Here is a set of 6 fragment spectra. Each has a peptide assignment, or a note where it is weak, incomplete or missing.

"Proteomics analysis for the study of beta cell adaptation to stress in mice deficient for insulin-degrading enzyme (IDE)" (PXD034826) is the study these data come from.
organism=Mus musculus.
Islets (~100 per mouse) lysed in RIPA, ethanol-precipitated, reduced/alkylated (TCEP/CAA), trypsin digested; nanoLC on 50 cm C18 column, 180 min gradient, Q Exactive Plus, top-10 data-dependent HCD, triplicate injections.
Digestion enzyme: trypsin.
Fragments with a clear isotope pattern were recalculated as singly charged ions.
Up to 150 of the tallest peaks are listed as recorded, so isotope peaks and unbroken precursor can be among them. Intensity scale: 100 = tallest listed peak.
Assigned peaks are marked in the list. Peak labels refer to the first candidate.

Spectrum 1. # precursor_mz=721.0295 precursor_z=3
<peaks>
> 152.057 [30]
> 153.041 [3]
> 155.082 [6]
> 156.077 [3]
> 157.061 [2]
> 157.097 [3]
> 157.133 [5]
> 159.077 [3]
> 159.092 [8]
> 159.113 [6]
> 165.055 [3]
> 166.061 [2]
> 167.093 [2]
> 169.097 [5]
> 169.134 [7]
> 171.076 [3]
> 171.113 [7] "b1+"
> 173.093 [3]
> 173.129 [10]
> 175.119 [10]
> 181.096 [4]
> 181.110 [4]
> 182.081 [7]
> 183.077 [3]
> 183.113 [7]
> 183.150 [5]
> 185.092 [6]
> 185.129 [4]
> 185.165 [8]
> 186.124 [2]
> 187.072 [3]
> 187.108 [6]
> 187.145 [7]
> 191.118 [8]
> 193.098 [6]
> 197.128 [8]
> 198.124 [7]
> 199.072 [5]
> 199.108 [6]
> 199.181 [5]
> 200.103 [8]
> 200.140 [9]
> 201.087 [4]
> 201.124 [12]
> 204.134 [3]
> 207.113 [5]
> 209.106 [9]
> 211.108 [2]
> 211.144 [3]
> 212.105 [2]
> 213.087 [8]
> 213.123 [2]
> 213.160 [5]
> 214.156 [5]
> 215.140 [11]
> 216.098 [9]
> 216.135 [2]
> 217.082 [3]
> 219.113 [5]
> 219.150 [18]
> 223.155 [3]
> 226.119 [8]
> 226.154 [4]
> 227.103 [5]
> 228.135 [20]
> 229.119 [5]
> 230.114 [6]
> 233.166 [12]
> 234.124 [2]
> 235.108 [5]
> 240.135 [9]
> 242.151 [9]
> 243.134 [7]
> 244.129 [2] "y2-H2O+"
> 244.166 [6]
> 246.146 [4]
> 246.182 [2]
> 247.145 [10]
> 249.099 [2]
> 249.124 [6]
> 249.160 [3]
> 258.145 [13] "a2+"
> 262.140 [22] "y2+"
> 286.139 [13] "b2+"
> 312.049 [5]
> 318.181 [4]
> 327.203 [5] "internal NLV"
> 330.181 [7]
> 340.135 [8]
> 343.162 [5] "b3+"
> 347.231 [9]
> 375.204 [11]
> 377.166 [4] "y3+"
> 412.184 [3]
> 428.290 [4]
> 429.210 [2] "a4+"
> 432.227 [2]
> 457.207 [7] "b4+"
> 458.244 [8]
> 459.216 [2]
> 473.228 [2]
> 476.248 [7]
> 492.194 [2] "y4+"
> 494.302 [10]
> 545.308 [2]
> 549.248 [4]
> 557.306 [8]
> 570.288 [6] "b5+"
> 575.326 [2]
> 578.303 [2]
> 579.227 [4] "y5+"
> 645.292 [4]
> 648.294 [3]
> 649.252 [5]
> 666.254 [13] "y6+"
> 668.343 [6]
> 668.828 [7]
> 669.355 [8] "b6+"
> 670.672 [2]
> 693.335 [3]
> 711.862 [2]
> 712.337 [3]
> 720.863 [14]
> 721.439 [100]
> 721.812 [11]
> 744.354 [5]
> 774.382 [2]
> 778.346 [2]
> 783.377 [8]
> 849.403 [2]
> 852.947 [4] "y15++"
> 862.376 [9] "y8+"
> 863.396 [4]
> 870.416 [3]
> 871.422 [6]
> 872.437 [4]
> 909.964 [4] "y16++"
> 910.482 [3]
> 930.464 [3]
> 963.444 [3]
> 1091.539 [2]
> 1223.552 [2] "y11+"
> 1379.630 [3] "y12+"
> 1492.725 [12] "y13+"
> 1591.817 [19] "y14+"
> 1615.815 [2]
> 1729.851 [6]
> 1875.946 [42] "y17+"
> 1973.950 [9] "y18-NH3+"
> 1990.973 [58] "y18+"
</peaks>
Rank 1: [Carbamidomethyl]-IDGNLVIRPYTPVSSDDDK (0.85); or anything else (0.15)
Chemical formula: C93H149N25O34 | Source protein: NADH-cytochrome b5 reductase 3 (Cyb5r3, Q9DCN2) | Precursor neutral mass: 2160.067 Da

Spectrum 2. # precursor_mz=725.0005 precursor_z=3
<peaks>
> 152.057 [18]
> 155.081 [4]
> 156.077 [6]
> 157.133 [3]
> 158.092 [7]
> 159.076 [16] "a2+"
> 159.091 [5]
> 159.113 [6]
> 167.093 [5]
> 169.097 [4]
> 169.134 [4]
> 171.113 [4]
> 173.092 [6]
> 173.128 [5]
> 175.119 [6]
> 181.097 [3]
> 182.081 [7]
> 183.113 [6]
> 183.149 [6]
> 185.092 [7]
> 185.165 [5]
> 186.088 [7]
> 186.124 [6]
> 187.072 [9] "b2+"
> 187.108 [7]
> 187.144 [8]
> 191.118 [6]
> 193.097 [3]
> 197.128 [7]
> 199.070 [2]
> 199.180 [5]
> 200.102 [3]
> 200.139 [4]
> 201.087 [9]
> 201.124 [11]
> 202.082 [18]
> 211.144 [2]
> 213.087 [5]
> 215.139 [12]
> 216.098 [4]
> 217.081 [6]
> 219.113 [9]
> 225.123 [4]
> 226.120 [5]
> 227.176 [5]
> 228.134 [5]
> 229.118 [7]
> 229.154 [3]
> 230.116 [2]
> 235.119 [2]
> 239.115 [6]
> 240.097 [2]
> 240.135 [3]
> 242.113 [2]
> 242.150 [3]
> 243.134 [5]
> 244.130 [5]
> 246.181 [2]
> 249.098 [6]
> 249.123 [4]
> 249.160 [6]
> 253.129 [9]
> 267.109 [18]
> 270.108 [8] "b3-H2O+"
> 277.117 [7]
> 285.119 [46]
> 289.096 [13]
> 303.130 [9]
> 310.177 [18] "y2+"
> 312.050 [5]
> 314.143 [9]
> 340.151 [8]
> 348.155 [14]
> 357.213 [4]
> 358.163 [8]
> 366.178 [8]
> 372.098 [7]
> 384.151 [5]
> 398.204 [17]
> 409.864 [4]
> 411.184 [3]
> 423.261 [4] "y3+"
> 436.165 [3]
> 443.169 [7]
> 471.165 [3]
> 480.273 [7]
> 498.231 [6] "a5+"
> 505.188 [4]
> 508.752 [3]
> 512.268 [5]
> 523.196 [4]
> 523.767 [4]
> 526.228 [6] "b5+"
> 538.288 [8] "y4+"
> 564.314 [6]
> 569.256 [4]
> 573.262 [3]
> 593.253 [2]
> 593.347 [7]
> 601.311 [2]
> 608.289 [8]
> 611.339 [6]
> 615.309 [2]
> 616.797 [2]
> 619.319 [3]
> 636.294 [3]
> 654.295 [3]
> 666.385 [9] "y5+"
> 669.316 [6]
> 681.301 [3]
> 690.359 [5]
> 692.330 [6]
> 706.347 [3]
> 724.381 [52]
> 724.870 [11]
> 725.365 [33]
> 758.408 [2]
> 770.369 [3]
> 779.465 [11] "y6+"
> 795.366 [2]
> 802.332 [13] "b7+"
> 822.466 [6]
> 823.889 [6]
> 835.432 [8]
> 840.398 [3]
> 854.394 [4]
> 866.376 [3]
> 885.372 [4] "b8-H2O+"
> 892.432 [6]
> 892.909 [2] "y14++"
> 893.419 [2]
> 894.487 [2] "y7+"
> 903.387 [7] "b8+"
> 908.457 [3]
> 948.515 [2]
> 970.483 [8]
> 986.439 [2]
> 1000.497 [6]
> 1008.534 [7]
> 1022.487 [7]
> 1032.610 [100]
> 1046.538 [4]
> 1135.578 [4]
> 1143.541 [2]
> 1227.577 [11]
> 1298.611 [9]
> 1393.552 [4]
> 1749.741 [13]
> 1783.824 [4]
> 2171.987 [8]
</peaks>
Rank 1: DATTHFETTC[Carbamidomethyl]DDIKDIYK (0.90)
Chemical formula: C93H141N23O35S | Source protein: Rab GDP dissociation inhibitor beta (Gdi2, Q61598) | Precursor neutral mass: 2171.980 Da | Termini: one end was not made by the enzyme

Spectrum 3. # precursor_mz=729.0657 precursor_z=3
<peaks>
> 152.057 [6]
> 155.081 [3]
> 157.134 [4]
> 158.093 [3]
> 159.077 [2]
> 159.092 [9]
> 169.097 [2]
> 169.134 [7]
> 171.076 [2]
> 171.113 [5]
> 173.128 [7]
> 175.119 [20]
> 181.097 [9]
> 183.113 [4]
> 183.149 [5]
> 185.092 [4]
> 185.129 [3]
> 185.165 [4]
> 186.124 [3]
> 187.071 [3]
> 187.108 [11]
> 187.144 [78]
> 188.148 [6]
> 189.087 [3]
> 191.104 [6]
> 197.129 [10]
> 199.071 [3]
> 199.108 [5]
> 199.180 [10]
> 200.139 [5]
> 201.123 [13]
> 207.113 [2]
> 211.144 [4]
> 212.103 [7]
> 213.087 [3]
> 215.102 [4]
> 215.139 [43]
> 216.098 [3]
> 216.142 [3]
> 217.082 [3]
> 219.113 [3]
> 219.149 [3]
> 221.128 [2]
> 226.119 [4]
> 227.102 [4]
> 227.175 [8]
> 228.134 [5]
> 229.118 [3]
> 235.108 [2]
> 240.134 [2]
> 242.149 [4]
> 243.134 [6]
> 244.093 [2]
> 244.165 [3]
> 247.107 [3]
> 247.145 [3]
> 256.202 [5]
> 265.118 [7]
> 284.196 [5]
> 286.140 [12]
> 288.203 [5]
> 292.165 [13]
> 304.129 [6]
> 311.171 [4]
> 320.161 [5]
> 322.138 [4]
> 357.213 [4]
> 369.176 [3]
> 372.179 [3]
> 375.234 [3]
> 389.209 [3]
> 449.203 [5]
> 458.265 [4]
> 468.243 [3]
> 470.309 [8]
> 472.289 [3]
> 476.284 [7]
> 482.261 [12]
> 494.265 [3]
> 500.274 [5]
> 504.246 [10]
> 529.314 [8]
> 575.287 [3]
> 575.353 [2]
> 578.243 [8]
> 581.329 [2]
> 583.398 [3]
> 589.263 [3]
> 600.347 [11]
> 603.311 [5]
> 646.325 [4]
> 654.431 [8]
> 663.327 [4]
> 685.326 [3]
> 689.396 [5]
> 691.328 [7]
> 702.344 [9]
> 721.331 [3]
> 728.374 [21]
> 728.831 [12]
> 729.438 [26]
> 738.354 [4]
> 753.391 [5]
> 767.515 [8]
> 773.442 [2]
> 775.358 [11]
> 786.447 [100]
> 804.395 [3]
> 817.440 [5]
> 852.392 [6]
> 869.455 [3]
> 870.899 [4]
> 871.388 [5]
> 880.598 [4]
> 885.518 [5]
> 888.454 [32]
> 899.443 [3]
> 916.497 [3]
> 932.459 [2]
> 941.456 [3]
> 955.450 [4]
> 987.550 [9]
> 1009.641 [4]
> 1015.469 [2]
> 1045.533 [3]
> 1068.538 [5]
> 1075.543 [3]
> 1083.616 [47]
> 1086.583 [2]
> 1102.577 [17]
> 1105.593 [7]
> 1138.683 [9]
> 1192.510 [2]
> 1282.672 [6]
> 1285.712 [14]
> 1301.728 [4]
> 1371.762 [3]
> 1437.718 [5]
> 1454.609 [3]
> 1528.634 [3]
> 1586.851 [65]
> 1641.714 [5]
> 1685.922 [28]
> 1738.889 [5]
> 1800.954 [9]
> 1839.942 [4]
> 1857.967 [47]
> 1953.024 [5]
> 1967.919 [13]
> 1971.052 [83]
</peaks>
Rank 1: not identified
Precursor neutral mass: 2184.175 Da

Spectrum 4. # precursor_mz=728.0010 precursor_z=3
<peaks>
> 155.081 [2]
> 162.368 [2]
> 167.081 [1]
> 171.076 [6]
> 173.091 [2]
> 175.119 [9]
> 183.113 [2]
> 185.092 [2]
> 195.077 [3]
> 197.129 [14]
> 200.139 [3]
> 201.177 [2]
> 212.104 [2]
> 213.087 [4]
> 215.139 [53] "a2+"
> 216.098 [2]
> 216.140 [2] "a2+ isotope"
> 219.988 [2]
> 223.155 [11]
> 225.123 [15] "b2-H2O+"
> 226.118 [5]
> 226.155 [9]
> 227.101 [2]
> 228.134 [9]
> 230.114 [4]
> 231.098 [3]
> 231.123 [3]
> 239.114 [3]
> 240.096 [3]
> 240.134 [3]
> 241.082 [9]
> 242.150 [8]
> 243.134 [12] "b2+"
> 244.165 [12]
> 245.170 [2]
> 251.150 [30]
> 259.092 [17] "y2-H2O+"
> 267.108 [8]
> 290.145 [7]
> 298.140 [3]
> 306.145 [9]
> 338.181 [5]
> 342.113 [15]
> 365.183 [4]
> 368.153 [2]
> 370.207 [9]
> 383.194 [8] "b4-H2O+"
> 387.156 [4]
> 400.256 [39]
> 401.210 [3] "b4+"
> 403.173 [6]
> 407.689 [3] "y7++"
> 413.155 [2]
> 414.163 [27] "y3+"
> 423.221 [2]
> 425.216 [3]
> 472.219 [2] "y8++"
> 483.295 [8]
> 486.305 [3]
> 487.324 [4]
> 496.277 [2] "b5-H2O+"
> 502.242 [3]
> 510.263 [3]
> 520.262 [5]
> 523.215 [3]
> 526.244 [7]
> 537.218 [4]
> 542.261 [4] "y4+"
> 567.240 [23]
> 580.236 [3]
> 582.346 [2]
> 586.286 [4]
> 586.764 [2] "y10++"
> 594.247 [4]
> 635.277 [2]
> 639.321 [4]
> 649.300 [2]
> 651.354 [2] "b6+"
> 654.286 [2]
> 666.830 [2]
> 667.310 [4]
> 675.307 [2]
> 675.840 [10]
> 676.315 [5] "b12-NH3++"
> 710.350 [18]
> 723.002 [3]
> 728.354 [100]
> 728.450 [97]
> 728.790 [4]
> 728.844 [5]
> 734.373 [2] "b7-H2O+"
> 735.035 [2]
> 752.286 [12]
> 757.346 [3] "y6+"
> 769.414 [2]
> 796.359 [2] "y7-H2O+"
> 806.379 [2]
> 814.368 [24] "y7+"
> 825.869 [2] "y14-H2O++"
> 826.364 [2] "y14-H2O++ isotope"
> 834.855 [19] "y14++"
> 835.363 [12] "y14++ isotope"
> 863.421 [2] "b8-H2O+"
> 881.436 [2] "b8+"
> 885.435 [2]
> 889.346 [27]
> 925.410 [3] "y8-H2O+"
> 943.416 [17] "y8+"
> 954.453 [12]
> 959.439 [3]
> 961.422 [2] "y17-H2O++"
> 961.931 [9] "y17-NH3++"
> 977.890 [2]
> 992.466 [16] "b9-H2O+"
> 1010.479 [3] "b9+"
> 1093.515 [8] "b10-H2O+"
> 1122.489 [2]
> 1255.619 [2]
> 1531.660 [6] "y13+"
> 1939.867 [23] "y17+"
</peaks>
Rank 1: ELGTLHTEETQEGSQKHEE (0.99)
Chemical formula: C89H140N26O38 | Source protein: UDP-glucose:glycoprotein glucosyltransferase 1 (Uggt1, Q6P5E4) | Precursor neutral mass: 2180.981 Da | Termini: one end was not made by the enzyme

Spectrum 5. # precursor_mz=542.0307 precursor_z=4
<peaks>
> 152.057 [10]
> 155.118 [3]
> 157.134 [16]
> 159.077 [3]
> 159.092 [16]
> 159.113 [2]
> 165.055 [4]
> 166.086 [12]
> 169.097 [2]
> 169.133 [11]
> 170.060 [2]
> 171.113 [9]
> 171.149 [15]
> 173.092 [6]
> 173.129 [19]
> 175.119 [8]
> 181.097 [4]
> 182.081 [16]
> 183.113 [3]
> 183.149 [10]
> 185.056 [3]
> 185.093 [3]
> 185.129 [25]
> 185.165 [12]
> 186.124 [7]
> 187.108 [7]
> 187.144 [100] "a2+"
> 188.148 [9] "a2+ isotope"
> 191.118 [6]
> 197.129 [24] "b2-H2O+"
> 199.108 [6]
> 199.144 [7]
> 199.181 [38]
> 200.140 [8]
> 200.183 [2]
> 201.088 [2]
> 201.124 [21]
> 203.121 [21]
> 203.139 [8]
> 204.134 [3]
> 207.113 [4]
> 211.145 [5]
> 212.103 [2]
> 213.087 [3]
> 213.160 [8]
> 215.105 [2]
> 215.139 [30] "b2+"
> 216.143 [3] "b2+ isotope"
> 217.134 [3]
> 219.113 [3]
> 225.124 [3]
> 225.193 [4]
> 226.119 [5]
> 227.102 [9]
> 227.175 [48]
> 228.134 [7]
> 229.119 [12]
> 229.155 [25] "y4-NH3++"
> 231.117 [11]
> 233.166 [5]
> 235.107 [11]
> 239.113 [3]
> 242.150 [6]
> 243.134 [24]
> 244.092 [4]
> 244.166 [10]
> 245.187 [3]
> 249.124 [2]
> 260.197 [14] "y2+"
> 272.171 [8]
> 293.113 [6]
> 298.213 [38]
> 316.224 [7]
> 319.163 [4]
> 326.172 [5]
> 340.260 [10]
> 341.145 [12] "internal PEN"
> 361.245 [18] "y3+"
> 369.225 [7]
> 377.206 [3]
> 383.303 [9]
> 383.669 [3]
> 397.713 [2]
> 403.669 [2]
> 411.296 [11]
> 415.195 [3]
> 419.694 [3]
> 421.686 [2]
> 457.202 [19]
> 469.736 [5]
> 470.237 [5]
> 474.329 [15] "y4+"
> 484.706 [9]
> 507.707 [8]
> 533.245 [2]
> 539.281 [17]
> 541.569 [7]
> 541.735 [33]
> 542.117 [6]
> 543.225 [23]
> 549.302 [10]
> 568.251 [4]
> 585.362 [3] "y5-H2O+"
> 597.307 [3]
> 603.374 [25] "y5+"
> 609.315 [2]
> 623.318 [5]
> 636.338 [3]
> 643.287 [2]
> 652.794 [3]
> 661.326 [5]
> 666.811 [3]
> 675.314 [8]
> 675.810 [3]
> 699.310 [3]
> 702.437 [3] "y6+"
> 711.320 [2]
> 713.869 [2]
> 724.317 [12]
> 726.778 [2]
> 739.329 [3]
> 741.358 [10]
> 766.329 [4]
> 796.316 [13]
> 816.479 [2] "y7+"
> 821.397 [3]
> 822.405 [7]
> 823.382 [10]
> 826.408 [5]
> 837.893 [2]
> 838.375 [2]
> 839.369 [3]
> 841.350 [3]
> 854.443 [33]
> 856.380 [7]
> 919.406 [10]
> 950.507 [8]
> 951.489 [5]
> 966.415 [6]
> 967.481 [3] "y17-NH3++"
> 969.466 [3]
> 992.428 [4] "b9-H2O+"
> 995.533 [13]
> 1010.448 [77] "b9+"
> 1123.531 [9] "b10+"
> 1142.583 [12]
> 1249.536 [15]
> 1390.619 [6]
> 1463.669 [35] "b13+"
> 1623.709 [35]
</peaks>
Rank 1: TILSNQTVDIPENVEITLK with a calcium ion in place of two protons (+37.947 Da) (unlocalised) (0.40); or anything else (0.60)
Precursor neutral mass: 2164.094 Da

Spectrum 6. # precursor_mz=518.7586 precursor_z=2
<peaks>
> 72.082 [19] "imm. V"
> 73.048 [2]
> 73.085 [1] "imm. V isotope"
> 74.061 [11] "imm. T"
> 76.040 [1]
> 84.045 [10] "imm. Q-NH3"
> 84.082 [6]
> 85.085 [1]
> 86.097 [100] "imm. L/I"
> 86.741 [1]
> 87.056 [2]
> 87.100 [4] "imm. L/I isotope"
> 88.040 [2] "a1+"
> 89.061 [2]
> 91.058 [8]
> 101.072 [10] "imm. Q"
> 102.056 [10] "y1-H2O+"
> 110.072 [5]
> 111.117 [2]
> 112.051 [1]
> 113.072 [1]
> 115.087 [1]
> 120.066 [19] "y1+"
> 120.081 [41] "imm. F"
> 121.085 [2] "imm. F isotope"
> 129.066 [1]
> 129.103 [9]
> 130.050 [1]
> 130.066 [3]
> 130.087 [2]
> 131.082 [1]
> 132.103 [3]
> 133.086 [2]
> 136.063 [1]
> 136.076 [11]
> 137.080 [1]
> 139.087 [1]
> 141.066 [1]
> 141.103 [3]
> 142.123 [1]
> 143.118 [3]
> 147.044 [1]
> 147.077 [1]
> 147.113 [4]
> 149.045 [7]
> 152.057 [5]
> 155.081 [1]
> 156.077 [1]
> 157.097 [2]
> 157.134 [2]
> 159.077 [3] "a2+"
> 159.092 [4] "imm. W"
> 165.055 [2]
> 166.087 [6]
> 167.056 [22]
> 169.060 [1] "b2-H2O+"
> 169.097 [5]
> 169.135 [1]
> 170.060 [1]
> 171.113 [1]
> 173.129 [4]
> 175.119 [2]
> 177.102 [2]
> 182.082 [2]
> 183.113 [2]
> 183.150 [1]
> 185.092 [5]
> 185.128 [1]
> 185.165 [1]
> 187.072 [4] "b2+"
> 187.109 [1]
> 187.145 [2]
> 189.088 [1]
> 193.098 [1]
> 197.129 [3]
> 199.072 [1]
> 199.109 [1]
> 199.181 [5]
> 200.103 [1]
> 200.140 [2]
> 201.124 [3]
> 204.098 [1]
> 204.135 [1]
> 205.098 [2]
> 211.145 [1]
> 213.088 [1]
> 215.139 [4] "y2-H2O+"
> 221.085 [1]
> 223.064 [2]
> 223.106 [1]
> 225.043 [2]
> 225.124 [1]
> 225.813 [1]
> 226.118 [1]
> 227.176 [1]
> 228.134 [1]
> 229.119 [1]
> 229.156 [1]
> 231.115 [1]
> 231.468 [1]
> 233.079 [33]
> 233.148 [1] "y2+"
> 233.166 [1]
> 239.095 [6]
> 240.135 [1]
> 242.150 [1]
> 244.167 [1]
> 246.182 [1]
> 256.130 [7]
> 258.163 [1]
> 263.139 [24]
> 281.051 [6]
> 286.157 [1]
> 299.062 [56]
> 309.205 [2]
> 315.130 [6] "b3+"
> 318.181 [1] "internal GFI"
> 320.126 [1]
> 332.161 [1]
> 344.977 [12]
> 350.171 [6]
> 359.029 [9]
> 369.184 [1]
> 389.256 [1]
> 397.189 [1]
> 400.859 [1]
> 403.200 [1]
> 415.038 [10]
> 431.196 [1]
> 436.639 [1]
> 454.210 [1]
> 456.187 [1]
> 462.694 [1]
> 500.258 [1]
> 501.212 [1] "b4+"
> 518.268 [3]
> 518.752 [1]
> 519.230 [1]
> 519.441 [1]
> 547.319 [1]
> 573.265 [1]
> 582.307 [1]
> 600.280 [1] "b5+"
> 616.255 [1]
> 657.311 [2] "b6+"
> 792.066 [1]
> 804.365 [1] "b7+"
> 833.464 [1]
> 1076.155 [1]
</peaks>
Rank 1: DAQWVGFIT (0.45); or anything else (0.55)
Precursor neutral mass: 1035.503 Da